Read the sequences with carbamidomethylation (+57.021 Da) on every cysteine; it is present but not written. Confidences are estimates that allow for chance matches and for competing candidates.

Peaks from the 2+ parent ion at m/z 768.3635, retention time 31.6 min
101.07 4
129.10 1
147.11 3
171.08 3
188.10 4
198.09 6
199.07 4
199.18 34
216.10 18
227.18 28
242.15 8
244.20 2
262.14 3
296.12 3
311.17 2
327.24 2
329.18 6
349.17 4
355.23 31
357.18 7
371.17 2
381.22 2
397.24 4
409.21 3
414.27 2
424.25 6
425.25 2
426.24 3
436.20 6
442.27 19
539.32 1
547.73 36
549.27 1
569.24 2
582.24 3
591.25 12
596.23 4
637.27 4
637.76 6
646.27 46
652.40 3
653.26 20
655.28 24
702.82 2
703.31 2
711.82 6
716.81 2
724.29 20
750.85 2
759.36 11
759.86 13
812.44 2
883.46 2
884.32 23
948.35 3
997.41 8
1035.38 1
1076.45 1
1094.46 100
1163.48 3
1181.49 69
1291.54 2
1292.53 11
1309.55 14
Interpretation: LLQSPLCAGCSSDK (confidence 0.99)
PTMs: only the fixed ones | Calculated monoisotopic mass: 1534.7120 Da | Backbone bonds with an ion: 13 of 13 | Residues the ladder does not order: none
Explained peaks: imm Q at 101.07, y(1)-H2O at 129.10, y(1) at 147.11, internal QS-CO at 188.10, internal QS-H2O at 198.09, a(2) at 199.18, internal QS at 216.10, b(2) at 227.18, internal LQ at 242.15, y(2) at 262.14, internal LQS-H2O at 311.17, a(3) at 327.24, internal LQS at 329.18, y(3) at 349.17, b(3) at 355.23, internal PLC at 371.17, a(4) at 414.27, b(4)-H2O at 424.25, internal LQSP at 426.24, y(4) at 436.20, b(4) at 442.27, b(5) at 539.32, y(10) 2+ at 547.73, y(11)-H2O 2+ at 582.24, y(11) 2+ at 591.25, y(5) at 596.23, y(12)-H2O 2+ at 646.27, b(6) at 652.40, y(6) at 653.26, y(12) 2+ at 655.28, y(13)-H2O 2+ at 702.82, y(13)-NH3 2+ at 703.31, y(13) 2+ at 711.82, y(7) at 724.29, prec-H2O 2+ at 759.36, prec-NH3 2+ at 759.86, b(7) at 812.44, b(8) at 883.46, y(8) at 884.32, y(9) at 997.41, y(10)-H2O at 1076.45, y(10) at 1094.46, y(11)-H2O at 1163.48, y(11) at 1181.49, y(12)-H2O at 1291.54, y(12)-NH3 at 1292.53, y(12) at 1309.55

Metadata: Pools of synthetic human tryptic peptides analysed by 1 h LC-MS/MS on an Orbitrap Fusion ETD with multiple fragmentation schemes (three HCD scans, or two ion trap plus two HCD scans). Recorded for this sample: run type: standard. The fragments were produced by HCD. These are synthetic peptides, not a digest.